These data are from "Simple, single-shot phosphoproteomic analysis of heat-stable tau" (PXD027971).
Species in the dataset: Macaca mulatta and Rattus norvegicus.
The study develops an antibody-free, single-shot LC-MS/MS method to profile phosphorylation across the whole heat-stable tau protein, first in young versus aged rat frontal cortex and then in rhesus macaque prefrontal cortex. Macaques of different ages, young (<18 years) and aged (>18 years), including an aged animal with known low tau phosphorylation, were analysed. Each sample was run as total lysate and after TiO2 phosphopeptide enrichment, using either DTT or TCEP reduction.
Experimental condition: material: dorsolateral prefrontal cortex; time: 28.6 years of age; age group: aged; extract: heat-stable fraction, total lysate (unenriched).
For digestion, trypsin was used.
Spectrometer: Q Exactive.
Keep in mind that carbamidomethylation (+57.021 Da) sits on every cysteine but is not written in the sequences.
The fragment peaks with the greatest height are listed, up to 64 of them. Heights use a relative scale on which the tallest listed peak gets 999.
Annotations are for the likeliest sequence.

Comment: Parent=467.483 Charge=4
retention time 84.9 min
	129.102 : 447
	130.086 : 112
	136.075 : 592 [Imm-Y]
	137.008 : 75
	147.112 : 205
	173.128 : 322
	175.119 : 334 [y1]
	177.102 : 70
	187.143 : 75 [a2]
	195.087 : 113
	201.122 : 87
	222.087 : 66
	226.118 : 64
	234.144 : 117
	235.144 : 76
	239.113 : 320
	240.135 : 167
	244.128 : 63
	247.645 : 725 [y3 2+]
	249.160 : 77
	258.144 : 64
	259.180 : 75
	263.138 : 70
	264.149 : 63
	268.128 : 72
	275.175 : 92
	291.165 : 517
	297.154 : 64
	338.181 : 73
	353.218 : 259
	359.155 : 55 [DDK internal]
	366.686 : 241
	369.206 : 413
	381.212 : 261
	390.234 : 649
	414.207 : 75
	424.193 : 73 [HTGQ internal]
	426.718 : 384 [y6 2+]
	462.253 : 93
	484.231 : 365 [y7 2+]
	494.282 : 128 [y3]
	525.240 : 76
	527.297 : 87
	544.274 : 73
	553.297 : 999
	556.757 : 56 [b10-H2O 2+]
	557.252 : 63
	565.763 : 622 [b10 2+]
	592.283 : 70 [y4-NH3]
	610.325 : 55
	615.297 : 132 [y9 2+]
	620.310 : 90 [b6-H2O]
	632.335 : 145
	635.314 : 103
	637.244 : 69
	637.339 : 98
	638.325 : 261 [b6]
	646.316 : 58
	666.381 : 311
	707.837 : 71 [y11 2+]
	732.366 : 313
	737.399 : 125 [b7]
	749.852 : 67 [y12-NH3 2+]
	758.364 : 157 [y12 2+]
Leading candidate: ITHTGQVYDDKDYRR - confident
Calculated monoisotopic mass: 1865.9020 Da | Bonds covered: 9 of 14 | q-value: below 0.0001 | Observed mass: 1865.903 Da | Order taken from the database: I1-H3, G5-Q6, K11-D12, Y13-R14